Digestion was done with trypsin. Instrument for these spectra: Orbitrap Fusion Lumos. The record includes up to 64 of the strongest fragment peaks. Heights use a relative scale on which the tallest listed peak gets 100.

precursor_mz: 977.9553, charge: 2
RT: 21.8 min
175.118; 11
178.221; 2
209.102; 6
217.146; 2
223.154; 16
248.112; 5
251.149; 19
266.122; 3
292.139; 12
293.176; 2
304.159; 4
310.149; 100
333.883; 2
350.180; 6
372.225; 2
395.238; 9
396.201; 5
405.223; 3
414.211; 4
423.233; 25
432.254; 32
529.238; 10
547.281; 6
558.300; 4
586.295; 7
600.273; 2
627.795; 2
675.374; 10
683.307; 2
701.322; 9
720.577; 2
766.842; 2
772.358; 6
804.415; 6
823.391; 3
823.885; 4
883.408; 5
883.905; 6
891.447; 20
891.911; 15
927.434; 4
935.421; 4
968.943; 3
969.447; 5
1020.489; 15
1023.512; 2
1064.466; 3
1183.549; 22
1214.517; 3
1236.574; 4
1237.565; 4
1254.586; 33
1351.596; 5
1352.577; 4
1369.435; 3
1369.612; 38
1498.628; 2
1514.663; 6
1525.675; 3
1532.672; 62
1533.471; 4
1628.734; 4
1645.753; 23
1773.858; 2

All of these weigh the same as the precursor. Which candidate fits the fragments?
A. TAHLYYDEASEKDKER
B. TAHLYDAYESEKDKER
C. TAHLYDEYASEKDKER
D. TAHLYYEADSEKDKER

It's B: TAHLYDAYESEKDKER. How many b and y ions match? 18 for A, 25 for B, 21 for C and 18 for D.

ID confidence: very high
Assigned peaks:
m/z 175.118: y1
m/z 209.102: int. AH
m/z 223.154: int. HL-CO
m/z 251.149: int. HL
m/z 292.139: b3-H2O
m/z 304.159: y2
m/z 310.149: b3
m/z 395.238: a4
m/z 405.223: b4-H2O
m/z 414.211: int. HLY
m/z 423.233: b4
m/z 432.254: y3
m/z 529.238: int. HLYD
m/z 547.281: y4
m/z 558.300: a5
m/z 586.295: b5
m/z 627.795: y10^2
m/z 675.374: y5
m/z 683.307: b6-H2O
m/z 701.322: b6
m/z 766.842: y12^2
m/z 772.358: b7
m/z 804.415: y6
m/z 823.391: y13^2
m/z 891.447: y7
m/z 891.911: y14^2
m/z 927.434: y15^2
m/z 935.421: b8
m/z 968.943: precursor-H2O^2
m/z 969.447: precursor-NH3^2
m/z 1020.489: y8
m/z 1064.466: b9
m/z 1183.549: y9
m/z 1236.574: y10-H2O
m/z 1237.565: y10-NH3
m/z 1254.586: y10
m/z 1351.596: y11-H2O
m/z 1352.577: y11-NH3
m/z 1369.612: y11
m/z 1514.663: y12-H2O
m/z 1532.672: y12
m/z 1628.734: y13-NH3
m/z 1645.753: y13